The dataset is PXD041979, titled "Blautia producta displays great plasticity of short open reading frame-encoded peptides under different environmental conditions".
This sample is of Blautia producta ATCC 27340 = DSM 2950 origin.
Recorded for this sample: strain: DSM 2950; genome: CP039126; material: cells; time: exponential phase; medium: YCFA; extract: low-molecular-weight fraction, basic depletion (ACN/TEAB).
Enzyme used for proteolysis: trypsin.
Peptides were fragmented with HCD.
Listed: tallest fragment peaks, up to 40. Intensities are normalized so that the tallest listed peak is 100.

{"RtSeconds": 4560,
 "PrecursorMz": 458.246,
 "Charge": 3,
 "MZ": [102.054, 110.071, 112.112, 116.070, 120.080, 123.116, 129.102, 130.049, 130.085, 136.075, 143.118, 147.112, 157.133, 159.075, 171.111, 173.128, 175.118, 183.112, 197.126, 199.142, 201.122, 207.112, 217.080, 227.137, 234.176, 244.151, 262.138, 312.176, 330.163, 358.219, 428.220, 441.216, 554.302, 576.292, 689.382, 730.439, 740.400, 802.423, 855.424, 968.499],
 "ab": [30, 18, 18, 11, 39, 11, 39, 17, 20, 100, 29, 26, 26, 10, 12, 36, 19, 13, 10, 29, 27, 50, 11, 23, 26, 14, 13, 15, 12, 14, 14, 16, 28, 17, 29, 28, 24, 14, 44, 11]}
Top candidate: AYGLIDSVIEHR
Confidence in the match: 99%
Modifications: none; Monoisotopic mass: 1371.7147 Da; Bond coverage: 7 of 11; Order not fixed by the main ion series: A1-L4, S7-V8
Annotated peaks:
imm(E): 102.054
imm(H): 110.071
imm(Y): 136.075
y(1): 175.118
a(2): 207.112
y(2): 312.176
y(7)²⁺: 428.220
y(3): 441.216
y(4): 554.302
y(6): 740.400
y(7): 855.424
y(8): 968.499